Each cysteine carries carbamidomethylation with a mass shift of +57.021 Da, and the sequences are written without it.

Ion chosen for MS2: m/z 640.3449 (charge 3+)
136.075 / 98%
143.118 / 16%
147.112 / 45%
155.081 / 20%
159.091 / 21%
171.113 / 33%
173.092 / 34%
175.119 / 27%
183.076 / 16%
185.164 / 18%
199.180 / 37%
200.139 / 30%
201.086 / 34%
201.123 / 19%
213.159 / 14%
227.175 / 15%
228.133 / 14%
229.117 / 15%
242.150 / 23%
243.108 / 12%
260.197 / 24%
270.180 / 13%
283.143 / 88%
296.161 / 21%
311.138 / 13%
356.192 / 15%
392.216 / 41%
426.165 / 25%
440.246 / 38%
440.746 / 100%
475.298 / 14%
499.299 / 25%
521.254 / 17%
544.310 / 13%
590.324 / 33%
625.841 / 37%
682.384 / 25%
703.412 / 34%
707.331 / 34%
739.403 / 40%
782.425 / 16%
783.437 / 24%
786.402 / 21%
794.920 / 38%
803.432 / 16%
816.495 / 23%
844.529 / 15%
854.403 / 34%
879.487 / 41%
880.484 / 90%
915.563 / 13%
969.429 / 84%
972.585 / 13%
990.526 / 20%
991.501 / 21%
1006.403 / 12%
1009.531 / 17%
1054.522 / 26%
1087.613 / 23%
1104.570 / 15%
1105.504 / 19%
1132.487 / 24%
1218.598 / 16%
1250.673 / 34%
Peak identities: y1 +K (147.112) | y2 +I (260.197) | y7 (844.529) | y8 +Q (972.585) | y9 +D (1087.613) | y9²⁺ (544.310) | y10 +Y (1250.673) | y10²⁺ (625.841) | y11²⁺ +I (682.384) | y12²⁺ +N (739.403) | y13²⁺ +Q (803.432) | b2 +EA (201.086) | y13-NH3²⁺ (794.920) | b2-H2O (183.076) | b3-H2O (296.161) | a2 (173.092) | LQN internal (356.192) | immonium Y (136.075)
Assignment: EALQNIYDQSDRLLIK
Confidence: 0.99
Runners-up: none
Modifications: none | Species: Mus musculus | Precursor neutral mass: 1918.013 Da

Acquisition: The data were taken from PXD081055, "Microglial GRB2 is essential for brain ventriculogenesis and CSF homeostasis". Species of origin: Mus musculus. Recorded for this sample: material: whole brain; genotype: microglia-specific Grb2 knockout (Cx3cr1-Cre Grb2 fl/fl); health: hydrocephalus. The proteins underwent trypsin digestion. The fragmentation method was HCD, and the measurements were made on Q Exactive Plus.